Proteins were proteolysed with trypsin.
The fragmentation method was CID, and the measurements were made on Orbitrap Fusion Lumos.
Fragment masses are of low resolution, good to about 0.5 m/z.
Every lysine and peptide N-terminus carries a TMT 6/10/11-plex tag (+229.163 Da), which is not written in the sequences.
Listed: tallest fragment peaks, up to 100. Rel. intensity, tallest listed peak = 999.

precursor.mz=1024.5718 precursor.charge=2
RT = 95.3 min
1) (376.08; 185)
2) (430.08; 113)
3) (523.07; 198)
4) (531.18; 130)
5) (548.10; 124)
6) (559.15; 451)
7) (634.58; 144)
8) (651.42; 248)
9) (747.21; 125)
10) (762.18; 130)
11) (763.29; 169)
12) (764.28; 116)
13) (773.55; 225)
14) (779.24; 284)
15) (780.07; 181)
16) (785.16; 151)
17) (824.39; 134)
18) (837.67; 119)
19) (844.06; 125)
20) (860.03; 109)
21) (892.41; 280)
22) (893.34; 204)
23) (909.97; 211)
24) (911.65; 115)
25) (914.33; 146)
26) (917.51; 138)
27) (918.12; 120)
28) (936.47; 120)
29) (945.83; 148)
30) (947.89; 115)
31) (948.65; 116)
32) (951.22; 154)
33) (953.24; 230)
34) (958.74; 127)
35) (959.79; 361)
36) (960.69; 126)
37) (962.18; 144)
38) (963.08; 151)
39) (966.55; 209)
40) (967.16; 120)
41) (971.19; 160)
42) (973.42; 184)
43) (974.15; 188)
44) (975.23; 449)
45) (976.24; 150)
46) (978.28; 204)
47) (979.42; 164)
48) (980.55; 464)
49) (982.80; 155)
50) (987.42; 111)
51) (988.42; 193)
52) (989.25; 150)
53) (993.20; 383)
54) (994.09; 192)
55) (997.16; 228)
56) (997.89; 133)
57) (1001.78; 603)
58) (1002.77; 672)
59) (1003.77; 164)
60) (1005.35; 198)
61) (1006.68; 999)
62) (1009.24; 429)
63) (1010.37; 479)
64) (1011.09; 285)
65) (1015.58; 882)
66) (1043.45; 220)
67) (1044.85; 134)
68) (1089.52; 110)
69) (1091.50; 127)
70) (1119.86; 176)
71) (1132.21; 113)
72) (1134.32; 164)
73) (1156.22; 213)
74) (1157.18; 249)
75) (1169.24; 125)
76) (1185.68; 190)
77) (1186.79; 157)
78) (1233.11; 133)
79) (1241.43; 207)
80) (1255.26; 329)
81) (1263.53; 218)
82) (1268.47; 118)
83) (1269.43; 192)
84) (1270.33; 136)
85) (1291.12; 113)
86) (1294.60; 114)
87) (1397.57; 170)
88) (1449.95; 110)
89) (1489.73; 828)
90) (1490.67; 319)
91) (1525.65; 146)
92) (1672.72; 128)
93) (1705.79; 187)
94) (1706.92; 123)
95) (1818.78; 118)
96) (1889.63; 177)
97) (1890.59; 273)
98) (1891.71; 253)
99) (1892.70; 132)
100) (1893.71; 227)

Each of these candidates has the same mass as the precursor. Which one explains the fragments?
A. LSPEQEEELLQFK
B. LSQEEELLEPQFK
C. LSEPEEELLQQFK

Final answer: C, LSEPEEELLQQFK.

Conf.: almost certain
Peak identities:
376.08  y1
523.07  y2
651.42  y3
779.24  y4
892.41  y5
1005.35  y6
1263.53  y8
1489.73  y10
1705.79  y12
430.08  b2
559.15  b3
785.16  b5
914.33  b6
1043.45  b7
1269.43  b9
1397.57  b10
1525.65  b11
1672.72  b12
531.18  a3
1015.58  precursor-H2O^2
780.07  y4 isotope
893.34  y5 isotope
1270.33  b9 isotope
1490.67  y10 isotope
1706.92  y12 isotope